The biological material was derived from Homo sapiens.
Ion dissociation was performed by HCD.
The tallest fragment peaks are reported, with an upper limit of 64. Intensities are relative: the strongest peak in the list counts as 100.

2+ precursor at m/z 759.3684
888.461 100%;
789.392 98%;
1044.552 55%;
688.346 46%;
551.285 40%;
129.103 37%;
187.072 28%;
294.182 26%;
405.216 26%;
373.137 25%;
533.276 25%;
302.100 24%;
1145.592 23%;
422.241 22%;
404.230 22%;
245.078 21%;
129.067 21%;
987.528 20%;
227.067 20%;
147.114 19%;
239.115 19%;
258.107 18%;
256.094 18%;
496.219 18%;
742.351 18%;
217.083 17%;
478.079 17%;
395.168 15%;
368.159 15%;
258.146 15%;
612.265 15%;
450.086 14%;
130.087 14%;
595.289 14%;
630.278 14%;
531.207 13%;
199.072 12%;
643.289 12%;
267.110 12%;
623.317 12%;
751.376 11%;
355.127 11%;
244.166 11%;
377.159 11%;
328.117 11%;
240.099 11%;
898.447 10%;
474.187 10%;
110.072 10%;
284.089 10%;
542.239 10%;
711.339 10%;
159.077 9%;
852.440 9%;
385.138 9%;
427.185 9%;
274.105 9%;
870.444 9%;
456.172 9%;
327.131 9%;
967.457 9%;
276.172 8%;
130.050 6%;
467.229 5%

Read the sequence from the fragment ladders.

Precursor (2+) at m/z 759.3684: neutral mass 1516.722 Da.

Reading the y ions from the C-terminus, with water plus a proton (19.018) as the start:
y1 147.114: +128.096 = K
y2 294.182: +147.068 = F
y3 422.241: +128.059 = Q
y4 551.285: +129.044 = E
y5 688.346: +137.061 = H
y6 789.392: +101.046 = T
y7 888.461: +99.069 = V
y8 987.528: +99.067 = V
y9 1044.552: +57.024 = G
y10 1145.592: +101.040 = T
Gap between the last y ion and the whole peptide (MH+): 372.14 = unidentified residues

b series, N-terminal end first, starting from the mass of a proton (1.007):
b 129.067: +128.060 = a gap that fits Q, or A + G (order open)
b 258.107: +129.040 = E
b 373.137: +115.030 = D
b 474.187: +101.050 = T
b 531.207: +57.020 = G
b 630.278: +99.071 = V
b 967.457: +337.179 = unidentified residues

Sequence with mass gaps: <gap 128.060>EDTGVVTHEQFK.

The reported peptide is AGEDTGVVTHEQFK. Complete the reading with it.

AG accounts for the 128.060 gap (calc. 128.059).
Whole peptide: calculated 1516.716 Da, measured 1516.722.

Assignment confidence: 99%
Interpreted peaks:
mz,ion
888.461,y7
789.392,y6
1044.552,y9
688.346,y5
551.285,y4
129.103,y1-H2O
187.072,internal GE
294.182,y2
405.216,y3-NH3
373.137,b4
533.276,y4-H2O
302.100,internal GED
1145.592,y10
422.241,y3
404.230,y3-H2O
245.078,internal ED
129.067,b2
987.528,y8
227.067,internal ED-H2O
147.114,y1
239.115,internal TH
258.107,b3
256.094,internal DTG-H2O
496.219,internal THEQ
217.083,internal DT
395.168,internal HEQ
368.159,internal THE
258.146,internal TGV
612.265,b7-H2O
130.087,y1-NH3
630.278,b7
531.207,b6
199.072,internal DT-H2O
267.110,internal HE
355.127,b4-H2O
377.159,internal HEQ-H2O
240.099,b3-H2O
474.187,b5
110.072,immonium H
284.089,internal GED-H2O
542.239,internal HEQF
711.339,b8-H2O
159.077,internal TG
274.105,internal DTG
870.444,y7-H2O
456.172,b5-H2O
967.457,b10
276.172,y2-H2O
467.229,internal VTHE